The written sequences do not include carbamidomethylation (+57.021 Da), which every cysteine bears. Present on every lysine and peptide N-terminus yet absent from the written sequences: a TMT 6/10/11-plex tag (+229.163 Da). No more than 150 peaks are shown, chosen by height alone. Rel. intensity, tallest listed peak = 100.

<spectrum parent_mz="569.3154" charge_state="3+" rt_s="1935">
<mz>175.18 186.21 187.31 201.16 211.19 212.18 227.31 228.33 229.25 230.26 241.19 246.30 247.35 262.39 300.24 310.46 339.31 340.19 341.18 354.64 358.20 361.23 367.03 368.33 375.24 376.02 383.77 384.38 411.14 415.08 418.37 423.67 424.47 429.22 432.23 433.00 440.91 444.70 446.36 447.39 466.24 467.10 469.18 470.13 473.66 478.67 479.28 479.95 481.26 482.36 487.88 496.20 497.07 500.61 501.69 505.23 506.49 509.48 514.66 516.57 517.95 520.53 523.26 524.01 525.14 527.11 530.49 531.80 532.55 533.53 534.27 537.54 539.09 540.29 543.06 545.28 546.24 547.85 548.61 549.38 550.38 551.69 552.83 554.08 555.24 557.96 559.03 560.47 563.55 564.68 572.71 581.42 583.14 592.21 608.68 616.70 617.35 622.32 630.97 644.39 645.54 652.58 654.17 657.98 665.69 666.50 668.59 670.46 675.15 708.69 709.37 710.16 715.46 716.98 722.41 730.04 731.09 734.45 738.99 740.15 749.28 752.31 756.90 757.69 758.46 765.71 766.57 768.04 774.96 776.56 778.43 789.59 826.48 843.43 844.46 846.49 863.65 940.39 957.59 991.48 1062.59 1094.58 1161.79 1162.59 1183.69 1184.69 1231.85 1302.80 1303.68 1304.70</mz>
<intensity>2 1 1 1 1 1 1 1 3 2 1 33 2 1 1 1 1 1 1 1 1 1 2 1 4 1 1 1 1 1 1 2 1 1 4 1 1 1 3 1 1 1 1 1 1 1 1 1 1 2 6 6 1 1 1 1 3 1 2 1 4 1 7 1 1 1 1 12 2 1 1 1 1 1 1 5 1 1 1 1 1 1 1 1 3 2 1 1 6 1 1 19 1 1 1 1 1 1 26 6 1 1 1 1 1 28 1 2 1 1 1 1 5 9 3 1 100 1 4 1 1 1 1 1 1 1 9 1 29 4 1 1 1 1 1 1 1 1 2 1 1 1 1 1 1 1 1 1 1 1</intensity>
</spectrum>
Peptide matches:
* HRPENQAVVAEAR [99%]
Molecular formula: C69[13C]4H121N24[15N]O22 | Monoisotopic mass: 1704.9223 Da | Backbone bonds with an ion: 10 of 12 | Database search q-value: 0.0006 | Protein match: Uncharacterized protein (PAPYR_6556, A0ABQ8UJJ6) | Organism: Paratrimastix pyriformis | Measured neutral mass: 1704.924 Da | Stretches of unproven order: R2-E4
Peak labels: [(175.18, "y1"), (246.30, "y2"), (375.24, "y3"), (446.36, "y4"), (545.28, "y5"), (644.39, "y6"), (715.46, "y7"), (957.59, "y9"), (670.46, "y12 2+"), (432.23, "b5 2+"), (496.20, "b6 2+"), (531.80, "b7 2+"), (581.42, "b8 2+"), (630.97, "b9 2+"), (666.50, "b10 2+"), (731.09, "b11 2+"), (766.57, "b12 2+"), (229.25, "y2-NH3"), (563.55, "precursor-H2O 3+"), (447.39, "y4 M+1"), (546.24, "y5 M+1"), (645.54, "y6 M+1")]

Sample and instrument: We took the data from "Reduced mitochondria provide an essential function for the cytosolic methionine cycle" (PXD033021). The biological source of the sample is Paratrimastix pyriformis. Experimental condition: material: cells; tmt channels: differential centrifugation subcellular fractions (LOPIT). For digestion, trypsin was used. Precursors were fragmented using CID; instrument: Orbitrap Fusion. Fragments were measured at unit resolution, so match them within 0.5 m/z.